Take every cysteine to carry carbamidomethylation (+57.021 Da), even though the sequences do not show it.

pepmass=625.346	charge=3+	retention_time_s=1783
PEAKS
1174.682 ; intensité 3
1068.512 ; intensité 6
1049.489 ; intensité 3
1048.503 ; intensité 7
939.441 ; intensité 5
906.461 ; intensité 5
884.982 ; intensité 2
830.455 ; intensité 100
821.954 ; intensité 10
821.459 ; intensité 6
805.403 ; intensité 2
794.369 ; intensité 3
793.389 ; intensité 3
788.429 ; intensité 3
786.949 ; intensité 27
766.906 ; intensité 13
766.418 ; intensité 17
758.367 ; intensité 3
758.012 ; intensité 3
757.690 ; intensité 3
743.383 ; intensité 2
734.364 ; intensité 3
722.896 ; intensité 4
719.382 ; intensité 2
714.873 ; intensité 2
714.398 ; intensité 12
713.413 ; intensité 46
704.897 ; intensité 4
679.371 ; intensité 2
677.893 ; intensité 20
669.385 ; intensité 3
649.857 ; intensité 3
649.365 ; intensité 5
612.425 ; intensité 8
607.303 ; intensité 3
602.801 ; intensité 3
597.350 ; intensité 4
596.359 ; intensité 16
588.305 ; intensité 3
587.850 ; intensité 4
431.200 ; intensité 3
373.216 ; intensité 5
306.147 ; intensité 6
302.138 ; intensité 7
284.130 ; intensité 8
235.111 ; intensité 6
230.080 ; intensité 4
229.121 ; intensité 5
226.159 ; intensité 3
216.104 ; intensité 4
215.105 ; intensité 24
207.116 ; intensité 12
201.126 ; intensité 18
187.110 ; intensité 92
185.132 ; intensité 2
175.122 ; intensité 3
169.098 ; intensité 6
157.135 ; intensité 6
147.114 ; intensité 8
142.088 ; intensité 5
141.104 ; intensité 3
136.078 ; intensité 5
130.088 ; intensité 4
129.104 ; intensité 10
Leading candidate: DVSFAYPNRPDRPVLK (confidence 99%)
Formula: C85H132N24O24
Calculated mass: 1872.9846 Da
Share of listed intensity explained: 70%
Backbone bonds with an ion: 8 of 15
Source protein: Antigen peptide transporter 2 (TAP2, Q03519)
Precursor neutral mass: 1873.016 Da
Peak assignments:
* 147.114 = y1
* 612.425 = y5
* 596.359 = y10²⁺
* 677.893 = y11²⁺
* 713.413 = y12²⁺
* 786.949 = y13²⁺
* 830.455 = y14²⁺
* 215.105 = b2
* 302.138 = b3
* 758.367 = b13²⁺
* 129.104 = y1-H2O
* 130.088 = y1-NH3
* 1174.682 = y10-NH3
* 587.850 = y10-NH3²⁺
* 669.385 = y11-NH3²⁺
* 704.897 = y12-NH3²⁺
* 821.459 = y14-H2O²⁺
* 821.954 = y14-NH3²⁺
* 284.130 = b3-H2O
* 431.200 = b4-H2O
* 187.110 = a2
* 207.116 = int. SF-CO
* 235.111 = int. SF
* 306.147 = int. SFA
* 136.078 = imm. Y

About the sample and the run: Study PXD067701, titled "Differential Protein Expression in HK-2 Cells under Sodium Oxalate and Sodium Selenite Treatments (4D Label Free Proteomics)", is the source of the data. The sample material stems from Homo sapiens. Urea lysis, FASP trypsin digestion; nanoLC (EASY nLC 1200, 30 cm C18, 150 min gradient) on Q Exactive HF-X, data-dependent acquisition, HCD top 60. Proteins were proteolysed with trypsin. How were the ions fragmented? By HCD.